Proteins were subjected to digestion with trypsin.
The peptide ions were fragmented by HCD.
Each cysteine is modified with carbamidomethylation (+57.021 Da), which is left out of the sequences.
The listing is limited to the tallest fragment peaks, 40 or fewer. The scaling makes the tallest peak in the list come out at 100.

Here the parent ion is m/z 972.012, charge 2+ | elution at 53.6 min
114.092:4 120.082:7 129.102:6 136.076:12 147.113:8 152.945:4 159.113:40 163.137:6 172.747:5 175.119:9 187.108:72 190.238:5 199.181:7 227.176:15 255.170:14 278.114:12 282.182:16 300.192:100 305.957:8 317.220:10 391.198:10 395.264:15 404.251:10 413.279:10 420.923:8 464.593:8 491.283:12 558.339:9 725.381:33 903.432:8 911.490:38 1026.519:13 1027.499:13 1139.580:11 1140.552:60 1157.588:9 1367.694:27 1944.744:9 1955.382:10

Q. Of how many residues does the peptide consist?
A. Residue count: 18.

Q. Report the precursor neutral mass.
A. 1942.009 Da = 2 × (m/z − 1.00728).

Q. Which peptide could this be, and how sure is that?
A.
#1 SVLLYNINN(+0.98)SVSFSSAVK, 98%

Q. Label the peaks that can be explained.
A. 147.113 -> y1, 317.220 -> y3, 404.251 -> y4, 491.283 -> y5, 725.381 -> y7, 911.490 -> y9, 1026.519 -> y10, 1140.552 -> y11, 1367.694 -> y13, 187.108 -> b2, 300.192 -> b3, 413.279 -> b4, 129.102 -> y1-H2O, 282.182 -> b3-H2O, 395.264 -> b4-H2O, 558.339 -> b5-H2O, 159.113 -> a2, 199.181 -> int(LL-CO), 227.176 -> int(LL), 278.114 -> int(YN), 391.198 -> int(LYN), 120.082 -> imm F, 136.076 -> imm Y

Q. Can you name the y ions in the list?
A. y1, y3, y4, y5, y7, y9, y10, y11 and y13.

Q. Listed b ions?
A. b2, b3 and b4.

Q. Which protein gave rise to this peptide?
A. Growth/differentiation factor 9 (GDF9, O60383), residues 156 to 173.